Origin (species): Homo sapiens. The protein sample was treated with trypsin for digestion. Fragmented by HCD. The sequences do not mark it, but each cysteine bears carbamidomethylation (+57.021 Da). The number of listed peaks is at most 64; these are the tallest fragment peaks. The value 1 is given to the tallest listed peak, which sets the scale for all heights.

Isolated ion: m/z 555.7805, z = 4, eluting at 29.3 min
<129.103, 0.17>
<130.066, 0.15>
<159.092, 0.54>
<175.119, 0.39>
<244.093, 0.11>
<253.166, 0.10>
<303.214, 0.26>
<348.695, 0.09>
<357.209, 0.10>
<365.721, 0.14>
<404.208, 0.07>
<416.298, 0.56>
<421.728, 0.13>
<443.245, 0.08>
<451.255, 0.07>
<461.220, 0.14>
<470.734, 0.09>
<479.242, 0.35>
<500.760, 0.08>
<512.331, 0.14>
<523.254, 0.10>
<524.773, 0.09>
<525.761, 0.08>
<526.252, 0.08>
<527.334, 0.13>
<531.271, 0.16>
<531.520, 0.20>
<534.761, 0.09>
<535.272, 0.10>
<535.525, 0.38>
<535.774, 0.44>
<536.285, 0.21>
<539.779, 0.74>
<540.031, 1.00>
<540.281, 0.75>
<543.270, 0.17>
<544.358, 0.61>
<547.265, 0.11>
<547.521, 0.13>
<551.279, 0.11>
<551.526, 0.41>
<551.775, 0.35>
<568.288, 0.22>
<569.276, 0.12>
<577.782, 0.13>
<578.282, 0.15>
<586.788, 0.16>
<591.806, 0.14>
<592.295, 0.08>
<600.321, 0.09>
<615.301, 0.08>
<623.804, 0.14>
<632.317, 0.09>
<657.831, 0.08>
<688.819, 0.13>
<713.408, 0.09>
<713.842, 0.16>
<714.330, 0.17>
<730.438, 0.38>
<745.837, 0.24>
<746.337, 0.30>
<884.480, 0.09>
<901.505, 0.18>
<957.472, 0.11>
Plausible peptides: {"LRNKSNEDQSM(+15.99)GNWQIKR": 0.99}
Mods: oxidation on M11 | Formula: C91H150N32O31S | Error: +2.9 ppm | Matched intensity: 73% | Protein match: Prelamin-A/C (LMNA, P02545) | Taxon: Homo sapiens | Measured neutral mass: 2219.093 Da | Order taken from the database: L1-K4, S5-N6
Fragment ions: 175.119 y1, 303.214 y2, 416.298 y3, 544.358 y4, 730.438 y5, 365.721 y5++, 901.505 y7, 451.255 y7++, 524.773 y8++, 568.288 y9++, 632.317 y10++, 512.331 b4, 713.408 b6, 357.209 b6++, 421.728 b7++, 957.472 b8, 479.242 b8++, 543.270 b9++, 586.788 b10++, 688.819 b12++, 745.837 b13++, 527.334 y4-NH3, 884.480 y7-NH3, 600.321 y10-CH4SO++, 623.804 y10-NH3++, 253.166 b2-NH3, 348.695 b6-NH3++, 534.761 b9-NH3++, 577.782 b10-H2O++, 539.779 p-CH4SO++++, 551.279 p-H2O++++, 551.526 p-NH3++++, 244.093 internal NE, 159.092 imm. W, 540.031 p-CH4SO++++ M+1, 540.281 p-CH4SO++++ M+2, 551.775 p-NH3++++ M+1, 578.282 b10-H2O++ M+1, 746.337 b13++ M+1